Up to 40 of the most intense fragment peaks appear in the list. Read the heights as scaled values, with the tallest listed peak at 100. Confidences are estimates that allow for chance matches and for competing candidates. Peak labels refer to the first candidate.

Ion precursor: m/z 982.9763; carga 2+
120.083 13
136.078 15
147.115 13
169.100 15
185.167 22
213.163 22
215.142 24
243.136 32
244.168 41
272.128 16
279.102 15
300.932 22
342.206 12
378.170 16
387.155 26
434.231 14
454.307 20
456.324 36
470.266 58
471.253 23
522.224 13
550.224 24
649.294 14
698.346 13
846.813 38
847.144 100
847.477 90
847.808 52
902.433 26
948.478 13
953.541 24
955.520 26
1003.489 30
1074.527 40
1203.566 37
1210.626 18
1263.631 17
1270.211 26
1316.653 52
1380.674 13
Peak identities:
1316.653: y12
1074.527: y10
1203.566: y11
1003.489: y9
902.433: y8
387.155: b4
550.224: b5
272.128: b3
378.170: internal VDY
136.078: Y immonium
649.294: b6
434.231: y4
147.115: y1
522.224: a5
120.083: F immonium
698.346: y6
342.206: internal VLE
Rank 1: DGVDYVLEATGFYTSAEK (very high, 99%)
Molecular formula: C88H129N19O32
Mass error: +16.8 ppm
Matched intensity: 33%
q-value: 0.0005
Termini: one end was not made by the enzyme
Residues the ladder does not order: D1-V3, G11-F12, Y13-T14, S15-E17

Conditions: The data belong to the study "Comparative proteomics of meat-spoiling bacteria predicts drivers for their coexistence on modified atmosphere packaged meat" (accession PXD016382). Conditions of this sample: material: bacterial cells; medium: meat simulation medium; time: exponential growth phase. The proteins underwent trypsin digestion. MS instrument: Q Exactive HF-X | fragmentation: HCD.